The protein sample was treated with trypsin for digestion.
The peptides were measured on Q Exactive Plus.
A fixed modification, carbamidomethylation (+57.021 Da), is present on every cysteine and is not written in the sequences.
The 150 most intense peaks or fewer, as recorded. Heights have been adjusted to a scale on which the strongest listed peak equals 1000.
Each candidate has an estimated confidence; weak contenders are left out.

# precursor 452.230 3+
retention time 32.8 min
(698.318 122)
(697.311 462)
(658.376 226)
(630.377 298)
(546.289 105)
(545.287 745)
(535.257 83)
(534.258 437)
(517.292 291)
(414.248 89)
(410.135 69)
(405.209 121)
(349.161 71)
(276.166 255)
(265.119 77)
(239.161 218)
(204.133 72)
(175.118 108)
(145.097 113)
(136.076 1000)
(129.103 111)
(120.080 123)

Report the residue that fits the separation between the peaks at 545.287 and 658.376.
Spacing 113.089 -> leucine or isoleucine (L/I), residue mass 113.084.

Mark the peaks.
- 175.118: y(1)
- 276.166: y(2)
- 405.209: y(3)
- 534.258: y(4)
- 697.311: y(5)
- 349.161: y(5)²⁺
- 414.248: b(4)
- 545.287: b(5)
- 658.376: b(6)
- 517.292: a(5)
- 630.377: a(6)
- 136.076: imm(Y)
- 535.257: y(4) isotope
- 546.289: b(5) isotope
- 698.318: y(5) isotope

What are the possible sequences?
#1 RISGMIYEETR (confidence 99%)